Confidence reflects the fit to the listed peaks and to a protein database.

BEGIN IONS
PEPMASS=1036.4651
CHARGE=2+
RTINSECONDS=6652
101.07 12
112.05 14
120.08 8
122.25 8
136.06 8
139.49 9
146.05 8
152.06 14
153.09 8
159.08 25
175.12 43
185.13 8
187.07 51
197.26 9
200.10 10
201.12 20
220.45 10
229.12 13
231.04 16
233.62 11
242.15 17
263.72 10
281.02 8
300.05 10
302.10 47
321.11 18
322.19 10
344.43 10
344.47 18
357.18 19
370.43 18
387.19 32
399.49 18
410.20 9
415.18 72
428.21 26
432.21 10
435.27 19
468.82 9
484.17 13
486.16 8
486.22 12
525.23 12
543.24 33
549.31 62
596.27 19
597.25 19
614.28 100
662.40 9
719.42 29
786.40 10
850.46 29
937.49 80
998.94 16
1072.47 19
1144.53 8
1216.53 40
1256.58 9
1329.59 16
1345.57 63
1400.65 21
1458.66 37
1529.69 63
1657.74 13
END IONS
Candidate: DADLQAIC[+305.0682]SMGINLFR
Posterior probability: 90%
PTMs: glutathionylation on C8 | Precursor mass error: -0.8 ppm | Precursor neutral mass: 2070.916 Da | Order not shown by the fragments: D1-A2
Assigned peaks: y1 +R 175.12, y2 +F 322.19, y3 +L 435.27, y4 +N 549.31, y5 +I 662.40, y6 +G 719.42, y7 +M 850.46, y8 +S 937.49, y9 +C[+305.0682] 1345.57, y10 +I 1458.66, y11 +A 1529.69, y12 +Q 1657.74, b2 +DA 187.07, b3 +D 302.10, b4 +L 415.18, b5 +Q 543.24, b6 +A 614.28, b5-H2O 525.23, b6-H2O 596.27, b6-NH3 597.25, a2 159.08, a4 387.19, int(AI) 185.13, int(QA) 200.10, int(DL-CO) 201.12, int(DL) 229.12, int(LQ) 242.15, int(DLQ) 357.18, int(ADLQ) 428.21, imm(Q) 101.07, imm(F) 120.08

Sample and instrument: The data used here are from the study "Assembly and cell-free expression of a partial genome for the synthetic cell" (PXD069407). Sample details: material: cell-free expression reaction (PURE system); time: 16 h at 37 °C; extract: tryptic digest. Proteins were digested with trypsin. Instrument = Q Exactive.